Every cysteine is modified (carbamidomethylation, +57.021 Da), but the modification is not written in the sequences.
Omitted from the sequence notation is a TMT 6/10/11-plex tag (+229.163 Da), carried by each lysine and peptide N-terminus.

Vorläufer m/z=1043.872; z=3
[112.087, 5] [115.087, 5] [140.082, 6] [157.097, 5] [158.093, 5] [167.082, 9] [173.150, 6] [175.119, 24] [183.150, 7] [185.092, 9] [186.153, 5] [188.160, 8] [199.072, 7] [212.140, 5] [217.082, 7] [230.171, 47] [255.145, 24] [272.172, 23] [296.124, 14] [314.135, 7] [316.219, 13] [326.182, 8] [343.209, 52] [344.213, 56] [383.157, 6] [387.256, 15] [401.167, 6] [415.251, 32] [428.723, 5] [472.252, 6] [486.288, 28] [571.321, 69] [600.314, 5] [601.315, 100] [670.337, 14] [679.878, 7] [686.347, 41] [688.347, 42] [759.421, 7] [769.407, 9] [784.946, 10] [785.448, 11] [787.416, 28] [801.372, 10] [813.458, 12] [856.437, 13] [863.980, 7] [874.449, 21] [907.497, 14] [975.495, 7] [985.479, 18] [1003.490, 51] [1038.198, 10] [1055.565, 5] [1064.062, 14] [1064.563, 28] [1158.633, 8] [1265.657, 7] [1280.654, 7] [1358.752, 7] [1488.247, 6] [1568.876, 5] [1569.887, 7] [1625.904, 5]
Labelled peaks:
175.119 → y1+
272.172 → y2+
343.209 → y3+
472.252 → y4+
571.321 → y5+
686.347 → y6+
801.372 → y7+
1158.633 → y8+
1358.752 → y10+
679.878 → y10++
1568.876 → y12+
784.946 → y12++
1625.904 → y13+
813.458 → y13++
863.980 → y14++
907.497 → y15++
1064.062 → y18++
344.213 → b1+
415.251 → b2+
486.288 → b3+
601.315 → b4+
688.347 → b5+
787.416 → b6+
874.449 → b7+
1003.490 → b8+
158.093 → y1-NH3+
255.145 → y2-NH3+
326.182 → y3-NH3+
670.337 → b5-H2O+
769.407 → b6-H2O+
856.437 → b7-H2O+
985.479 → b8-H2O+
316.219 → a1+
387.256 → a2+
759.421 → a6+
975.495 → a8+
1038.198 → p-NH3+++
157.097 → int. PS-CO
167.082 → int. PS-H2O
185.092 → int. PS
199.072 → int. SE-H2O
217.082 → int. SE
296.124 → int. SEP-H2O
314.135 → int. SEP
401.167 → int. SEPS
112.087 → R-NH3 immonium
230.171 → whole tag
785.448 → y12++ isotope
1064.563 → y18++ isotope
1569.887 → y12+ isotope
Interpretation: NAADSVSEPSESTGPITVKDDVEAPR [secure]
Mods: only the fixed ones
Chemical formula: C126[13C]8H219N33[15N]2O50
Monoisotopic mass: 3128.5879 Da
Bond coverage: 21 of 25
Protein's organism: Mus musculus
Precursor neutral mass: 3128.594 Da
Residues the ladder does not order: P9-E11, P15-I16, T17-V18

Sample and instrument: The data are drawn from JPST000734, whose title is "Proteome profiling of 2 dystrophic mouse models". The sample was sourced from Mus musculus. Conditions of this sample: strain: C57BL/6 background; material: tibialis anterior muscle; health: mixed: healthy and Duchenne muscular dystrophy models; time: 80 weeks of age; multiplexed genotypes: wild type, mdx, mdx52 (3 mice each); fraction: IEF fraction 01. Protein cleavage by trypsin. MS2 spectra: HCD, acquired on Q Exactive.